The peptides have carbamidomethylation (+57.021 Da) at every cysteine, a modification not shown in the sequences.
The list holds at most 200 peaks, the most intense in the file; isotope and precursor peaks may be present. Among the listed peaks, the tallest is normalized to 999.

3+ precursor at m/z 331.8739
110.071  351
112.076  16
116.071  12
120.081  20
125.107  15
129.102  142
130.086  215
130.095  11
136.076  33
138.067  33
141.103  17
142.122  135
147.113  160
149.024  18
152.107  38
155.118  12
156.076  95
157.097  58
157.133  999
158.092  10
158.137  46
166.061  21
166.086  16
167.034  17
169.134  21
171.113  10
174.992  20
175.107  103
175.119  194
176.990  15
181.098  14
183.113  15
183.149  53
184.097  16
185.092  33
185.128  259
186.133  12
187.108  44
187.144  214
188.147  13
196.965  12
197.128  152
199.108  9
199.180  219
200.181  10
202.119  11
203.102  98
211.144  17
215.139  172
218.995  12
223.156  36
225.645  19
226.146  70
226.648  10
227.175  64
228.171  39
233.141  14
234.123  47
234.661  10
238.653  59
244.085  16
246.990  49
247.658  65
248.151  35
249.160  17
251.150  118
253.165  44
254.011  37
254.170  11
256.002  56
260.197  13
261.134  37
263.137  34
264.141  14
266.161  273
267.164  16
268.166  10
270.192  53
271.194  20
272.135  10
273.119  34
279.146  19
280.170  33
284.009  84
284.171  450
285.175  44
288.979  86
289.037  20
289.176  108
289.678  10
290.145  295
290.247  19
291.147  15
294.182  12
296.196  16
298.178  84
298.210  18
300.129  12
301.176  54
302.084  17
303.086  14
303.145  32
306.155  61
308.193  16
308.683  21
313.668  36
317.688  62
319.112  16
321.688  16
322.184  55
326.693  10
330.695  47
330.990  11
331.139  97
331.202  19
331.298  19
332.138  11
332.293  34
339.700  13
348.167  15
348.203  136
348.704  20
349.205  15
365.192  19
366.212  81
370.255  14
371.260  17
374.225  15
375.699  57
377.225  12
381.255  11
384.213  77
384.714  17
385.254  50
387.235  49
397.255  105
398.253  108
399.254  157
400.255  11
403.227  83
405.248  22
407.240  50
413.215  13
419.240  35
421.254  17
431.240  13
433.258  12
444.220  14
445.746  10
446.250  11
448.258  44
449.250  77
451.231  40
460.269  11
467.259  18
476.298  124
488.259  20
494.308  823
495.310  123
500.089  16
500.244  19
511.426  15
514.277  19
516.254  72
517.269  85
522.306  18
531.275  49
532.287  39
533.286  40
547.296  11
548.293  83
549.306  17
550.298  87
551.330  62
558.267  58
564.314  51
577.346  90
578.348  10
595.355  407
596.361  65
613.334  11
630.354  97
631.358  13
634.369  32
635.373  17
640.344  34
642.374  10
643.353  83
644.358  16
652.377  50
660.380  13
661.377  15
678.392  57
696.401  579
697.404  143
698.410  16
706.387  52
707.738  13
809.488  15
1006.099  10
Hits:
#1 ALITTPLHK - 99%
Elemental formula: C46H80N12O12 | Error: -2.0 ppm | Taxon: Homo sapiens | Residues the ladder does not order: none
Peak annotations:
147.113 → y_1
284.171 → y_2
397.255 → y_3
494.308 → y_4
247.658 → y_4^2
595.355 → y_5
298.178 → y_5^2
696.401 → y_6
809.488 → y_7
405.248 → y_7^2
308.193 → y_8^3
185.128 → b_2
298.210 → b_3
129.102 → y_1-H2O
130.086 → y_1-NH3
266.161 → y_2-H2O
476.298 → y_4-H2O
577.346 → y_5-H2O
289.176 → y_5-H2O^2
678.392 → y_6-H2O
339.700 → y_6-H2O^2
157.133 → a_2
171.113 → internal TP-CO
175.107 → internal TT-CO
181.098 → internal TP-H2O
183.149 → internal PL-CO
185.092 → internal TT-H2O
187.144 → internal IT-CO
197.128 → internal IT-H2O
199.108 → internal TP
199.180 → internal LI-CO
203.102 → internal TT
211.144 → internal PL
215.139 → internal IT
223.156 → internal LH-CO
227.175 → internal LI
251.150 → internal LH
348.203 → internal PLH
449.250 → internal TPLH
110.071 → imm H
158.137 → a_2 M+1
186.133 → b_2 M+1
188.147 → internal IT-CO M+1
200.181 → internal LI-CO M+1
267.164 → y_2-H2O M+1
285.175 → y_2 M+1
289.678 → y_5-H2O^2 M+1
349.205 → internal PLH M+1
495.310 → y_4 M+1
578.348 → y_5-H2O M+1
596.361 → y_5 M+1
697.404 → y_6 M+1
698.410 → y_6 M+2

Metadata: The sample derives from Homo sapiens. Protein digestion was performed with trypsin. Precursor fragmentation: HCD.